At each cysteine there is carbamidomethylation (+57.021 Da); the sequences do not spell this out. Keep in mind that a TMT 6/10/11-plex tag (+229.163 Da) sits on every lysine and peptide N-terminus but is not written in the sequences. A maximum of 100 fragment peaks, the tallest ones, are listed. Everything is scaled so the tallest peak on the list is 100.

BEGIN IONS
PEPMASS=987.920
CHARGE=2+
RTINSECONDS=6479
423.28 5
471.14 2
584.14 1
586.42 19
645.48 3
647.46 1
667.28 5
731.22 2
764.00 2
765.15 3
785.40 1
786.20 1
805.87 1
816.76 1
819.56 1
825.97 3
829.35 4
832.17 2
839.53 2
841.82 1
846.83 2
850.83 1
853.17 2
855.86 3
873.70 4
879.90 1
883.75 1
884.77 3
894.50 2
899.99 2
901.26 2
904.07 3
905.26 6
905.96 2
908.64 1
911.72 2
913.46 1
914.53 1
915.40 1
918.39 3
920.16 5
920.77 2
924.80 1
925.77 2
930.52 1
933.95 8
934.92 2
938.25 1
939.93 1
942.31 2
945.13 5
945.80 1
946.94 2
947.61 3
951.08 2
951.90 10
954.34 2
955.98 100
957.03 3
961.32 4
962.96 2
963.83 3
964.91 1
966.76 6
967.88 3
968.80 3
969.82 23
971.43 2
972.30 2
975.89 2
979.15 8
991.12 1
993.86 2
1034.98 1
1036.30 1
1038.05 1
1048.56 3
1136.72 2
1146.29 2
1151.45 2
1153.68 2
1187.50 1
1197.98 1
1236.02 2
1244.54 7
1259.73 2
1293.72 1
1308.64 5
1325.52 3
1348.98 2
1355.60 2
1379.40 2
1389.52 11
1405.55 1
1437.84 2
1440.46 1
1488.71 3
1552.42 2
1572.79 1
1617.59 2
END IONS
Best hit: QIDNECM[+15.9949]GDEDRTF (high)
Explained intensity: 16%
Bonds covered: 7 of 13
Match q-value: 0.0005
Protein: Apolipoprotein B-100 (Apob, Q7TMA5)
Residues: 461-474
Protein's organism: Rattus norvegicus
Stretches of unproven order: N4-E5, C6-M7, G8-D9, E10-D11, R12-F14
Fragment annotation:
m/z 423.28: y3
m/z 471.14: b2
m/z 586.42: b3
m/z 667.28: y5
m/z 829.35: b5
m/z 839.53: y7
m/z 979.15: precursor-H2O++
m/z 1308.64: b9
m/z 1389.52: y11
m/z 1617.59: y13

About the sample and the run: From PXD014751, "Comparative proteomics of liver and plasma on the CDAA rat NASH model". The sample under study is from Rattus norvegicus. Experimental condition: strain: Han Wistar (RjHan:WI); time: 12 weeks on diet; diet: CDAA and CSAA animals mixed in one TMT plex. Protein digestion was performed with trypsin. Instrument = Orbitrap Fusion Lumos; fragmentation = CID. MS2 resolution: low (0.5 m/z tolerance).